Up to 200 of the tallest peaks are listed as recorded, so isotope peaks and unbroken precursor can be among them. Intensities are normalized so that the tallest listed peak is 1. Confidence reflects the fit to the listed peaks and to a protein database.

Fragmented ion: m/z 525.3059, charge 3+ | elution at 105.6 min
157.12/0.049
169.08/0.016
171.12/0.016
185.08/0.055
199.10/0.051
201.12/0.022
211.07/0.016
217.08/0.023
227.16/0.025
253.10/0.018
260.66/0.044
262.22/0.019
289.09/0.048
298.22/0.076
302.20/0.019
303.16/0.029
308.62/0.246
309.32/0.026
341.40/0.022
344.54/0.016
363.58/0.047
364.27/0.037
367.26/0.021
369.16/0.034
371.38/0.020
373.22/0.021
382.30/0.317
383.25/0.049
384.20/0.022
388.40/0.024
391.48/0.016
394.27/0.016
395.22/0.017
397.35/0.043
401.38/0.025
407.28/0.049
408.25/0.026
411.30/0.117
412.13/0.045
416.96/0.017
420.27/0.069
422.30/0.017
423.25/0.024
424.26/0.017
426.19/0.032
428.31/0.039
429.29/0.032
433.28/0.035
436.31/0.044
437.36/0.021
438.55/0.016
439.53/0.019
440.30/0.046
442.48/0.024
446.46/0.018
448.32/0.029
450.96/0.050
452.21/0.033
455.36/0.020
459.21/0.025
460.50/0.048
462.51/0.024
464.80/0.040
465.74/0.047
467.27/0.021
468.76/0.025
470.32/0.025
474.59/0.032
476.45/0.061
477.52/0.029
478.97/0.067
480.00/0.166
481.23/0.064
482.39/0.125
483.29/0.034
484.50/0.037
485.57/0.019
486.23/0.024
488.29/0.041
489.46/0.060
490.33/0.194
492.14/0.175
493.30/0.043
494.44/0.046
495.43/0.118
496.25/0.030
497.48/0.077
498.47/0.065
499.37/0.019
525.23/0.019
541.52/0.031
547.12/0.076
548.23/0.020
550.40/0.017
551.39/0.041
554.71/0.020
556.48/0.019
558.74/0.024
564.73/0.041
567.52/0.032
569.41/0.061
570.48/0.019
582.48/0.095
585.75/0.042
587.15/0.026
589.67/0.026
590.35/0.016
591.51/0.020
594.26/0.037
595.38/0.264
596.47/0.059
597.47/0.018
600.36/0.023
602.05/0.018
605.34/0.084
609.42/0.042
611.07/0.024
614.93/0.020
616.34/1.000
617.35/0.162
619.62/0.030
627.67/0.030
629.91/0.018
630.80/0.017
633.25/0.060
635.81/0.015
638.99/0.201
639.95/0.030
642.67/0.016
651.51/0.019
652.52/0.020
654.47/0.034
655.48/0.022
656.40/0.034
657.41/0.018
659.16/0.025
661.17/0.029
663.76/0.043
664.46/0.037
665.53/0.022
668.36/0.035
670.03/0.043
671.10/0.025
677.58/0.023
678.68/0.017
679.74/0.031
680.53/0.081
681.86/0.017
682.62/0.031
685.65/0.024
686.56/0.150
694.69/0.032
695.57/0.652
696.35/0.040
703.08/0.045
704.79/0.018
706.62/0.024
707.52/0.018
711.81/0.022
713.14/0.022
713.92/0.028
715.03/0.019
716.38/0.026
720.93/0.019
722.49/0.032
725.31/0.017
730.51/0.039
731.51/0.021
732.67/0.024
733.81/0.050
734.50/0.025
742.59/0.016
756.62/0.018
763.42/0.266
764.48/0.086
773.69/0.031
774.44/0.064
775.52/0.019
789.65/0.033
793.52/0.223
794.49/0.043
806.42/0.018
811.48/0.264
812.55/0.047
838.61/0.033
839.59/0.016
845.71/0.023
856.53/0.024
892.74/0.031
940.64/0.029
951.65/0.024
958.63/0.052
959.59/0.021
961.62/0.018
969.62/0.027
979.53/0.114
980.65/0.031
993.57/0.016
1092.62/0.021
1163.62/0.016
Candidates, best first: {"AILIALSEFPVMAAK": "high"}
Modified residues: none
Chemical formula: C74H124N16O19S
Monoisotopic mass: 1572.8949 Da
Matched intensity: 50%
Backbone bonds with an ion: 8 of 14
Protein: Dihydrolipoamide acetyltransferase (aceF, Q600F2)
Measured neutral mass: 1572.896 Da
Ions assigned: y4 at 420.27, y6 at 616.34, y6++ at 308.62, y7 at 763.42, y7++ at 382.30, y9 at 979.53, y9++ at 490.33, y10 at 1092.62, y11++ at 582.48, y12++ at 638.99, y13++ at 695.57, b2 at 185.08, b3 at 298.22, b4 at 411.30, b5 at 482.39, b6 at 595.38, b8 at 811.48, b9 at 958.63, b9++ at 480.00, y13-H2O++ at 686.56, b8-H2O at 793.52, a2 at 157.12, b4 13C at 412.13, b5 13C at 483.29, b6 13C at 596.47, y6 13C at 617.35, y7 13C at 764.48, b8-H2O 13C at 794.49, b8 13C at 812.55, b9 13C at 959.59, y9 13C at 980.65

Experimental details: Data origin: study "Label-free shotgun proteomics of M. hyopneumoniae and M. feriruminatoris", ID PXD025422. Species in the dataset: Mesomycoplasma hyopneumoniae 232 and Mycoplasma feriruminatoris. Sample details: strain: 232; material: cells; medium: Hayflick medium without glucose with 0.5% sodium pyruvate; time: 48 h growth. The digestion used trypsin. How were the spectra acquired? On LTQ Orbitrap Velos, using CID. Fragments were measured at unit resolution, so match them within 0.5 m/z.